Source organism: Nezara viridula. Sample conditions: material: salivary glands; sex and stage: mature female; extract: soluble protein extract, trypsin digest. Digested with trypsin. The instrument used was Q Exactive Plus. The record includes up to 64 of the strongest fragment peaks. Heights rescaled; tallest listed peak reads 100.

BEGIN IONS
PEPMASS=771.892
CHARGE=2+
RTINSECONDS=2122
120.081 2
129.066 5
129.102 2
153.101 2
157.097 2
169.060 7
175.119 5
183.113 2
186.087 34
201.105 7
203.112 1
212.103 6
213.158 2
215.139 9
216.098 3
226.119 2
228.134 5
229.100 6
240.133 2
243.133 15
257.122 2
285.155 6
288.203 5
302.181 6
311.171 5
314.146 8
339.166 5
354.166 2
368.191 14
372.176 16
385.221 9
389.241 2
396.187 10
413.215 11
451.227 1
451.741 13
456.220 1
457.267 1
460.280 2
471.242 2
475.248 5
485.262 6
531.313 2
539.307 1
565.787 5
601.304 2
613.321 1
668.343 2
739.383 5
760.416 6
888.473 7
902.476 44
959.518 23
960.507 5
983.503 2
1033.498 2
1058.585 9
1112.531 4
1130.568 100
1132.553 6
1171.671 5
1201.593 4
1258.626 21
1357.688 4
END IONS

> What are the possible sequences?
1. GQVGAPMPGTVMEIR: 99%

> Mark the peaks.
129.066	int GA
129.102	int VG-CO
157.097	int VG
169.060	b2-NH3
175.119	y1
186.087	b2
201.105	int PM-CO
215.139	int EI-CO
226.119	int GAP
228.134	int QV
229.100	int PM
243.133	int EI
285.155	b3
288.203	y2
385.221	a5
396.187	b5-NH3
413.215	b5
451.741	y8²⁺
565.787	y10²⁺
601.304	y11²⁺
902.476	y8
1130.568	y10
1258.626	y12
1357.688	y13